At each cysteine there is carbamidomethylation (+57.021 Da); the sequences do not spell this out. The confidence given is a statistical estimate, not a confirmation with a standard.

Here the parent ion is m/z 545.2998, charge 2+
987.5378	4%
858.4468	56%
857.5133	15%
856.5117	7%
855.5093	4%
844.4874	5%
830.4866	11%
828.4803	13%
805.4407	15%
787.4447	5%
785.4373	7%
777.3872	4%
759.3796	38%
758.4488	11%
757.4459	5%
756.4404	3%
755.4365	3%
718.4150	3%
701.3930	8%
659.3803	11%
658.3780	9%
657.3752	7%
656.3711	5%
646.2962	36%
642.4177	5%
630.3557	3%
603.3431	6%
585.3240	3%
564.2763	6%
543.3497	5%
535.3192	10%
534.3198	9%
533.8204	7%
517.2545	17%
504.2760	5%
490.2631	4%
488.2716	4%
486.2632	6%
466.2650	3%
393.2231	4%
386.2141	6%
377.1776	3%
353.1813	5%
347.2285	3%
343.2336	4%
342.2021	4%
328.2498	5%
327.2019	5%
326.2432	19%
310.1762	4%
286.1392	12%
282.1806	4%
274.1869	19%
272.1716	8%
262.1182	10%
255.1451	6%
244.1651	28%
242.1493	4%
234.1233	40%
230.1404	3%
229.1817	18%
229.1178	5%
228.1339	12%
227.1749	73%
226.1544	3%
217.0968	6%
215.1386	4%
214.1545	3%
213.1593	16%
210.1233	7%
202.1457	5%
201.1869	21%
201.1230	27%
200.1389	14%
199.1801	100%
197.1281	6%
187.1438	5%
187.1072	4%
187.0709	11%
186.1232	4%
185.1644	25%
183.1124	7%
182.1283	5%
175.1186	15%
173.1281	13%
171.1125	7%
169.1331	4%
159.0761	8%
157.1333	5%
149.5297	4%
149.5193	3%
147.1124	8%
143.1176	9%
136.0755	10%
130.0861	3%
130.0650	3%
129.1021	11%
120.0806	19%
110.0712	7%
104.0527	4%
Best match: NFGEVSLVPK, probability 0.90
Modifications: none
Error: -1.4 ppm
Bond coverage: 6 of 9
Precursor neutral mass: 1088.585 Da
Stretches of unproven order: N1-F2, G3-E4, S6-L7
Matched peaks: 120.0806 immonium F, 129.1021 y1-H2O, 130.0861 y1-NH3, 147.1124 y1, 226.1544 y2-H2O, 234.1233 a2, 244.1651 y2, 262.1182 b2, 343.2336 y3, 543.3497 y5, 642.4177 y6, 828.4803 y8

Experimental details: Digest: trypsin. Instrument: Orbitrap Fusion (fragmentation by HCD).